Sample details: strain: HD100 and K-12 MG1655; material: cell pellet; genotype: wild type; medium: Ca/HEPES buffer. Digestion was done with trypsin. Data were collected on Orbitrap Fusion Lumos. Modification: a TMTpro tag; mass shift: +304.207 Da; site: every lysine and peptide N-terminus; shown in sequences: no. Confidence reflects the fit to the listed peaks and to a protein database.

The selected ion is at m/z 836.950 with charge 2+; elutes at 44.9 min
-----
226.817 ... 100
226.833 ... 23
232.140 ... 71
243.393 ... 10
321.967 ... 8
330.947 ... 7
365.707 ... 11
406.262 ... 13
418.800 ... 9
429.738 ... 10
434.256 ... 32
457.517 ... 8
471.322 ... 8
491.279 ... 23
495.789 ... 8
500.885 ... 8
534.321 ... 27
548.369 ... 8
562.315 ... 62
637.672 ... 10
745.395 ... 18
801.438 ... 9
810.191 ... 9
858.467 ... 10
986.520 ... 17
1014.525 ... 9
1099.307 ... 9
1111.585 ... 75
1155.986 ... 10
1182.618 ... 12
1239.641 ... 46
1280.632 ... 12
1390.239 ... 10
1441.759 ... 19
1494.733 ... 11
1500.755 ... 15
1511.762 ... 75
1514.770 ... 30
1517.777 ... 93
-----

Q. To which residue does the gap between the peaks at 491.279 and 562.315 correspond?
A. A gap of 71.036 fits alanine (A), residue mass 71.037.

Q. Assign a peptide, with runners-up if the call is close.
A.
- EGAPAAGQIQVDGR (prob. 0.99)

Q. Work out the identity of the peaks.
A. 232.14 y2, 406.26 a1, 434.26 b1, 491.28 b2, 534.32 a3, 562.32 b3, 801.44 b6, 858.47 b7, 986.52 b8, 1014.53 y10, 1111.59 y11, 1182.62 y12, 1239.64 y13, 1441.76 b12

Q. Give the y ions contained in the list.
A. y2, y10, y11, y12 and y13.

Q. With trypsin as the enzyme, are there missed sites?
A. Zero missed sites.